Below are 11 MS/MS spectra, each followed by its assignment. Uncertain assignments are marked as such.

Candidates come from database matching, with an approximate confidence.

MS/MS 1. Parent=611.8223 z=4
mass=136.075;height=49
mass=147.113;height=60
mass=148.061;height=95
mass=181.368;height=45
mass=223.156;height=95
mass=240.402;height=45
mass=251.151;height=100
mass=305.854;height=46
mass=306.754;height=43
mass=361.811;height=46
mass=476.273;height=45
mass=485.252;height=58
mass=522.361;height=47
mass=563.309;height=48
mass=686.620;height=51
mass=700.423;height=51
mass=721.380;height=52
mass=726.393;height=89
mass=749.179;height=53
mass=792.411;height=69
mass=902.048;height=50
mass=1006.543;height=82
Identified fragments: 147.113 = y1, 476.273 = y4, 563.309 = y5, 721.380 = y7, 792.411 = y8, 1006.543 = y10, 251.151 = b2, 485.252 = b4, 726.393 = b6, 223.156 = a2, 136.075 = Imm-Y
Interpretation: HIYAQIIDDVNGVTLASASTLDK
Estimated probability: 90%
Alternative assignments: n/a
PTMs: none
Elemental formula: C107H174N28O37
Error: +0.3 ppm
Matched intensity: 57%
Cleavages seen: 9 of 22
Neutral mass: 2443.260 Da

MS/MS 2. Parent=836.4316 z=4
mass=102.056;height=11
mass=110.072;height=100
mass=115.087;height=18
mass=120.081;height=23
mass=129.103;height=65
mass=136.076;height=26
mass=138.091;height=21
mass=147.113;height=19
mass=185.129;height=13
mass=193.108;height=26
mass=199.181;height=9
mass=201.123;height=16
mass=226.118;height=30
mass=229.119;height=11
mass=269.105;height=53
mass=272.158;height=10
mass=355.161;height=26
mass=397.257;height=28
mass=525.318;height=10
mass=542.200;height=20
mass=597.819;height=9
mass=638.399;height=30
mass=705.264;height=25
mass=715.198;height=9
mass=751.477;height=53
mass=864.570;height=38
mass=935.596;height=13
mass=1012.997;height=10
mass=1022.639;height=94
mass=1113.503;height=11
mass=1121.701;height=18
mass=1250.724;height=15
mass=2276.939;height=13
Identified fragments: 147.113 = y1, 397.257 = y3, 525.318 = y4, 638.399 = y5, 751.477 = y6, 864.570 = y7, 935.596 = y8, 1022.639 = y9, 1121.701 = y10, 1250.724 = y11, 269.105 = b2, 542.200 = b5, 705.264 = b6, 129.103 = y1-H2O, 185.129 = internal-AI, 201.123 = internal-VE-CO, 226.118 = internal-PQ, 229.119 = internal-VE, 272.158 = internal-SAI, 355.161 = internal-PQE, 102.056 = Imm-E, 110.072 = Imm-H, 136.076 = Imm-Y
Interpretation: HMGTDYKVEIEGKDYTPQEVSAIILQHLK
Estimated probability: 90%
Alternative assignments: n/a
PTMs: none
Elemental formula: C149H236N38O47S
Error: +0.2 ppm
Matched intensity: 83%
Cleavages seen: 13 of 28
Neutral mass: 3341.697 Da

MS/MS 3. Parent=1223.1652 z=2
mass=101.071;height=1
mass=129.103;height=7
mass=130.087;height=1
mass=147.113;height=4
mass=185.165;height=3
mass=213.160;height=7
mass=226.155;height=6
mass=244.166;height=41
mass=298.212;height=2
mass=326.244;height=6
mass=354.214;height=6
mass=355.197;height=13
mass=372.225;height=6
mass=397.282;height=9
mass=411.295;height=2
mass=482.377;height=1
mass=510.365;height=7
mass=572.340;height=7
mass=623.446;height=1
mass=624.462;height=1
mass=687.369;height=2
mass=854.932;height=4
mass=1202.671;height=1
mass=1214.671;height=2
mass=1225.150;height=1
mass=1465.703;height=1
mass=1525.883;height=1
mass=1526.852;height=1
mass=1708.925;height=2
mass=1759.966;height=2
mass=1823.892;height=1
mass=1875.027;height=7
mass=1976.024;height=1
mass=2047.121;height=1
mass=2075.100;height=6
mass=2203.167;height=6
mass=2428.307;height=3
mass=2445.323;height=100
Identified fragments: 147.113 = y1, 244.166 = y2, 372.225 = y3, 572.340 = y5, 687.369 = y6, 213.160 = b2, 326.244 = b3, 397.282 = b4, 510.365 = b5, 623.446 = b6, 129.103 = y1-H2O, 130.087 = y1-NH3, 226.155 = y2-H2O, 354.214 = y3-H2O, 355.197 = y3-NH3, 185.165 = a2, 2445.323 = prec, 298.212 = internal-LLA, 411.295 = internal-LLAL, 101.071 = Imm-Q
Interpretation: VLLALIDTGLTREEAYDTVQPK
Estimated probability: 90%
Alternative assignments: n/a
PTMs: none
Elemental formula: C109H181N27O36
Error: -0.2 ppm
Matched intensity: 84%
Cleavages seen: 10 of 21
Neutral mass: 2444.316 Da

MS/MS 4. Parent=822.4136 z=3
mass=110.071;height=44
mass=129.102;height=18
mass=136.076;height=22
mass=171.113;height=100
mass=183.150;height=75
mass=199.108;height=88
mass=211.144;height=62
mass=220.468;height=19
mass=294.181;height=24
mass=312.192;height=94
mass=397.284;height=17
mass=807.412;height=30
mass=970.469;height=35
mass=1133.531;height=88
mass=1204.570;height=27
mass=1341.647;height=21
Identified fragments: 807.412 = y6, 970.469 = y7, 1133.531 = y8, 1204.570 = y9, 1341.647 = y10, 199.108 = b2, 312.192 = b3, 294.181 = b3-H2O, 171.113 = a2, 183.150 = internal-PI-CO, 211.144 = internal-PI, 110.071 = Imm-H, 136.076 = Imm-Y
Interpretation: TPILGLDVWEHAYYLNYQNR
Estimated probability: 90%
Alternative assignments: n/a
PTMs: none
Elemental formula: C115H165N29O32
Error: +0.6 ppm
Matched intensity: 93%
Cleavages seen: 7 of 19
Neutral mass: 2464.219 Da

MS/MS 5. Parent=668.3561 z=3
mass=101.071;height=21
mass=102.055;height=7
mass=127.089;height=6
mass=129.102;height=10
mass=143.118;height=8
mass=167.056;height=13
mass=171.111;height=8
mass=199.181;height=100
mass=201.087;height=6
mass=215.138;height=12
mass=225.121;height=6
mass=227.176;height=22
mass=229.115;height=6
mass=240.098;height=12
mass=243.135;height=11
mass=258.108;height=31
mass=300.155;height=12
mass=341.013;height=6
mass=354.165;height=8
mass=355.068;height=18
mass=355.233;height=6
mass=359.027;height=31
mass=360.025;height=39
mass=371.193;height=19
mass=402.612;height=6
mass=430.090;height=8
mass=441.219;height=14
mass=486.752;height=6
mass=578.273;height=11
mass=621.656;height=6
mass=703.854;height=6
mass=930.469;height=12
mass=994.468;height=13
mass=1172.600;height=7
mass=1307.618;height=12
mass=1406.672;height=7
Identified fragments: 441.219 = y3, 578.273 = y4, 994.468 = y8, 1307.618 = y11, 1406.672 = y12, 703.854 = y12++, 227.176 = b2, 355.233 = b3, 129.102 = y1-H2O, 930.469 = y8-CH4SO, 1172.600 = y10-CH4SO, 199.181 = a2, 300.155 = internal-VAE, 371.193 = internal-IQE, 101.071 = Imm-Q, 102.055 = Imm-E
Interpretation: LIQEIVAEIDTSLHM(ox)FK
Estimated probability: 90%
Alternative assignments: n/a
PTMs: oxidation on M15
Elemental formula: C90H147N21O28S
Error: +1.0 ppm
Matched intensity: 53%
Cleavages seen: 7 of 16
Neutral mass: 2002.046 Da

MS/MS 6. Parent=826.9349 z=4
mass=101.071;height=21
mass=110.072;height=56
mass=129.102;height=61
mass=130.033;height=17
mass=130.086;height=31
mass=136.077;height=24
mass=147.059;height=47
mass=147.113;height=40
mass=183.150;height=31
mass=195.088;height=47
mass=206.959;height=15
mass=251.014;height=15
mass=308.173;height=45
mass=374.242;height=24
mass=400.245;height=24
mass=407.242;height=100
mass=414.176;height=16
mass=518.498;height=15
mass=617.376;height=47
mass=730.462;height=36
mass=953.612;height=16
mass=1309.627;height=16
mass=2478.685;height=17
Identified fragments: 147.113 = y1, 374.242 = y3, 195.088 = b2, 308.173 = b3, 407.242 = b4, 617.376 = b6, 730.462 = b7, 129.102 = y1-H2O, 130.086 = y1-NH3, 101.071 = Imm-Q, 110.072 = Imm-H
Interpretation: HGIVPIIC[+71.0371]VGETLEEREAGKTNDLVADQVK
Estimated probability: 60%
Alternative assignments: n/a
Neutral mass: 3303.710 Da

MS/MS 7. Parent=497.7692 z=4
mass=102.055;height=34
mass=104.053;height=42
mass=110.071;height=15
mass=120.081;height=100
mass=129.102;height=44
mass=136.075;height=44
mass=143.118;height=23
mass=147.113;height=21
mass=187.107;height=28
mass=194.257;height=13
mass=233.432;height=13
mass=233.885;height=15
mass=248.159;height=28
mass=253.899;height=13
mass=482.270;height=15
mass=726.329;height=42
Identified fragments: 147.113 = y1, 248.159 = y2, 726.329 = y6, 129.102 = b2++, 102.055 = Imm-E, 104.053 = Imm-M, 120.081 = Imm-F, 136.075 = Imm-Y
Interpretation: KKPFSILFMGIEDYATK
Estimated probability: 90%
Alternative assignments: n/a
PTMs: none
Elemental formula: C94H146N20O25S
Error: -0.6 ppm
Matched intensity: 72%
Cleavages seen: 4 of 16
Neutral mass: 1987.048 Da

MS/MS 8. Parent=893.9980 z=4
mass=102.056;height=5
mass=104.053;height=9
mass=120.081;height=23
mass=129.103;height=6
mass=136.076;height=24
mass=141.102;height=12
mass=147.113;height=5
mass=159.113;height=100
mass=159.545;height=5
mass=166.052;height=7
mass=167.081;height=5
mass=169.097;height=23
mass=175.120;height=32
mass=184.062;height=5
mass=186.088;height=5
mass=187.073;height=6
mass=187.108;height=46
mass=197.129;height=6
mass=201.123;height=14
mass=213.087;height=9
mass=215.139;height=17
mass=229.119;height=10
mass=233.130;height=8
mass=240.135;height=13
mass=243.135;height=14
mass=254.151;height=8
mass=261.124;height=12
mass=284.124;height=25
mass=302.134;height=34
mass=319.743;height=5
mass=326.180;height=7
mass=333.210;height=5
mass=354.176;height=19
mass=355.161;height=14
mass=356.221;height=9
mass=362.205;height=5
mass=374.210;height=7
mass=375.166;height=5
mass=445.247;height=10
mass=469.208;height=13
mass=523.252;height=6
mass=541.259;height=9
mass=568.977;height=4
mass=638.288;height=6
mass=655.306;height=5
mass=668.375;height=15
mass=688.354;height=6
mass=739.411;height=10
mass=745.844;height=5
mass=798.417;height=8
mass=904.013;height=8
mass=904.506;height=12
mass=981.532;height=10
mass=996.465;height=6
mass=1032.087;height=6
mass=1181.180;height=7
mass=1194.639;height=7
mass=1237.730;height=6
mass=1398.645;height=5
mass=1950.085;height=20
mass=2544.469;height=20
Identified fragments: 175.120 = y1, 668.375 = y6, 739.411 = y7, 981.532 = y9, 904.013 = y17++, 1181.180 = y23++, 1237.730 = y24++, 187.108 = b2, 302.134 = b3, 541.259 = b6, 655.306 = b7, 326.180 = y6-NH3++, 169.097 = b2-H2O, 284.124 = b3-H2O, 523.252 = b6-H2O, 638.288 = b7-NH3, 159.113 = a2, 186.088 = internal-AN, 201.123 = internal-LS, 213.087 = internal-DP, 215.139 = internal-LE-CO, 229.119 = internal-LD, 233.130 = internal-PY-CO, 240.135 = internal-PAA, 243.135 = internal-LE, 261.124 = internal-PY, 354.176 = internal-PAAN, 355.161 = internal-DPAA, 374.210 = internal-PYL, 375.166 = internal-NPY, 445.247 = internal-PYLA, 102.056 = Imm-E, 136.076 = Imm-Y
Interpretation: SVDPAANPYLALSVLLAAGLDGIKNKLEAPAPIDR
Estimated probability: 90%
Alternative assignments: n/a
PTMs: none
Elemental formula: C161H266N42O49
Error: +0.4 ppm
Matched intensity: 70%
Cleavages seen: 11 of 34
Neutral mass: 3571.963 Da

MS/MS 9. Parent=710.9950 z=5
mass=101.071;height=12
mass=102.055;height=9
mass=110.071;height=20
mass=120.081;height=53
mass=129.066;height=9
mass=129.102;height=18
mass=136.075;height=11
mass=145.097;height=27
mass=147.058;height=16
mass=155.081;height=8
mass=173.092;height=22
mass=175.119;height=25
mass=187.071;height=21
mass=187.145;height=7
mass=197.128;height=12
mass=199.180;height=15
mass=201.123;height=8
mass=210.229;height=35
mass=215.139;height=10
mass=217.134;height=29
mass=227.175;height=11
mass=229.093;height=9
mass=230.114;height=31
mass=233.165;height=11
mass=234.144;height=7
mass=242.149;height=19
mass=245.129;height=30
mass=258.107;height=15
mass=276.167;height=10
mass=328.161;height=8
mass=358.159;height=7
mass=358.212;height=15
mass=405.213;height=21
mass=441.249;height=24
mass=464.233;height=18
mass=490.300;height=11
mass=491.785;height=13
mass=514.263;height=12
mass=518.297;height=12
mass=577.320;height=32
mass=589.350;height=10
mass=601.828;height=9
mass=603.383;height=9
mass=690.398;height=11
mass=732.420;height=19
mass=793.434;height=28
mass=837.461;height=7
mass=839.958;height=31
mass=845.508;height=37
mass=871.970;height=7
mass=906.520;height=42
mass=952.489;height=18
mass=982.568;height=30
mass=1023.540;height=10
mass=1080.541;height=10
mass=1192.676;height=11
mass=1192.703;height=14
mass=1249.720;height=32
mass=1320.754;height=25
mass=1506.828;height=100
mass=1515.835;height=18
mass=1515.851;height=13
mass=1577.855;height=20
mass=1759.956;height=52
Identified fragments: 175.119 = y1, 276.167 = y2, 490.300 = y4, 603.383 = y5, 732.420 = y6, 845.508 = y7, 982.568 = y8, 491.785 = y8++, 1192.703 = y10, 1249.720 = y11, 1320.754 = y12, 1506.828 = y14, 1577.855 = y15, 839.958 = y16++, 601.828 = b12++, 1515.835 = b15, 1759.956 = b17, 871.970 = b17-NH3++, 129.066 = internal-AG, 145.097 = internal-TA-CO, 155.081 = internal-GP, 173.092 = internal-TA, 187.071 = internal-GE, 187.145 = internal-IT-CO, 197.128 = internal-IT-H2O, 201.123 = internal-LS, 215.139 = internal-IT, 217.134 = internal-PF-CO, 230.114 = internal-TQ, 242.149 = internal-QI, 245.129 = internal-PF, 258.107 = internal-AGE, 358.212 = internal-LPF, 101.071 = Imm-Q, 102.055 = Imm-E, 110.071 = Imm-H, 120.081 = Imm-F
Interpretation: AKKDLSGVSSTQISLPFITAGEAGPLHLELTLTR
Estimated probability: 90%
Alternative assignments: n/a
PTMs: none
Elemental formula: C158H264N42O50
Error: -0.6 ppm
Matched intensity: 66%
Cleavages seen: 16 of 33
Neutral mass: 3549.939 Da

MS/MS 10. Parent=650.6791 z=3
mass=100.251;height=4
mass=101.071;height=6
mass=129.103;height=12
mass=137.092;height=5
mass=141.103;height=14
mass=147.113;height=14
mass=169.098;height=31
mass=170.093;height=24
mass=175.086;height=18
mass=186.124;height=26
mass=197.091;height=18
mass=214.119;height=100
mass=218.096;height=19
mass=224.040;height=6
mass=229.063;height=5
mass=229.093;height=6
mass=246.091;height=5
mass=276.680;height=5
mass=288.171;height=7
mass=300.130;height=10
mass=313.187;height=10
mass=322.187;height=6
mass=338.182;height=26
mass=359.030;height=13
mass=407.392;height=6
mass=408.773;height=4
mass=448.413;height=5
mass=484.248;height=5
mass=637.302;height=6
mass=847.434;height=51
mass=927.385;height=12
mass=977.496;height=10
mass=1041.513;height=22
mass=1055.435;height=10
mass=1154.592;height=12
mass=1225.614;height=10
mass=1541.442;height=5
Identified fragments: 147.113 = y1, 637.302 = y6, 847.434 = y8, 1041.513 = y10, 1154.592 = y11, 214.119 = b2, 313.187 = b3, 484.248 = b5, 129.103 = y1-H2O, 197.091 = b2-NH3, 186.124 = a2, 229.093 = internal-NGG, 300.130 = internal-NGGA
Interpretation: VNVNGGAIALGHPLGC[+71.0371]TGTK
Estimated probability: 90%
Alternative assignments: n/a
Neutral mass: 1949.015 Da

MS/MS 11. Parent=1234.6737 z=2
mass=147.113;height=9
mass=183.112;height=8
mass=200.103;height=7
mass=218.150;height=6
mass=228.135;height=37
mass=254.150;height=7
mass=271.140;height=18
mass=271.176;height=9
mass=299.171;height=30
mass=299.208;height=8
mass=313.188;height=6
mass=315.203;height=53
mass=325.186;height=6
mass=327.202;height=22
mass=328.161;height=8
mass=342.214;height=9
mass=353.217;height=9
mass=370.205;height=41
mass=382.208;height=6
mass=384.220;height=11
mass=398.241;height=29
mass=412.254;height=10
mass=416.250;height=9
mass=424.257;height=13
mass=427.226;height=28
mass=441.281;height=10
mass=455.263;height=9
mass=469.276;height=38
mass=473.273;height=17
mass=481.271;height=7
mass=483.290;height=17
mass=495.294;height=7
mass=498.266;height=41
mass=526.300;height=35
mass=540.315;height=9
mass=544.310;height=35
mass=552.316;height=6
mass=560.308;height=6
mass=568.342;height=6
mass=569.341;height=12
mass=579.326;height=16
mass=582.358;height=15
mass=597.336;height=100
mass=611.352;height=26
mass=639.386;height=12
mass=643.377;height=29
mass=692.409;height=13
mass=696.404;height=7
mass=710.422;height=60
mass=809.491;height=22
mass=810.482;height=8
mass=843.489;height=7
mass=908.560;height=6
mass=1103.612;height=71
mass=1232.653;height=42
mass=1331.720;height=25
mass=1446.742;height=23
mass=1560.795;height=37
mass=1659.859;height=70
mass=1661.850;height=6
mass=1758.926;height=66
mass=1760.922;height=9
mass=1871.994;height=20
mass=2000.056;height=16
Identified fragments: 147.113 = y1, 218.150 = y2, 315.203 = y3, 416.250 = y4, 473.273 = y5, 544.310 = y6, 643.377 = y7, 843.489 = y9, 1103.612 = y11, 1232.653 = y12, 1331.720 = y13, 1446.742 = y14, 1560.795 = y15, 1659.859 = y16, 1758.926 = y17, 1871.994 = y18, 2000.056 = y20, 228.135 = b3, 327.202 = b4, 398.241 = b5, 469.276 = b6, 526.300 = b7, 597.336 = b8, 710.422 = b9, 809.491 = b10, 908.560 = b11, 455.263 = y5-H2O, 579.326 = b8-H2O, 692.409 = b9-H2O, 299.208 = a4, 441.281 = a6, 569.341 = a8, 200.103 = internal-AAG, 271.140 = internal-AAGA, 299.171 = internal-VAAG, 313.188 = internal-VVN, 560.308 = internal-PYTVV
Interpretation: GAVVAAGAIVVNDVEPYTVVAGTPAK
Estimated probability: 99%
Alternative assignments: n/a
PTMs: none
Elemental formula: C111H182N28O35
Error: +0.2 ppm
Matched intensity: 75%
Cleavages seen: 21 of 25
Neutral mass: 2467.333 Da

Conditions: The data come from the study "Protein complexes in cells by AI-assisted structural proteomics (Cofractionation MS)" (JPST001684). The biological source of the sample is Bacillus subtilis subsp. subtilis str. 168. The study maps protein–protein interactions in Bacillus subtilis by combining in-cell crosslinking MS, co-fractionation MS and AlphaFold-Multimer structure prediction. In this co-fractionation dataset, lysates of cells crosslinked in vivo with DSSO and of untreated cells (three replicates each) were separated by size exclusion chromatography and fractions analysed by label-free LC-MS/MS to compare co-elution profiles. Digestion of the proteins employed trypsin. Mass spectrometer: Q Exactive.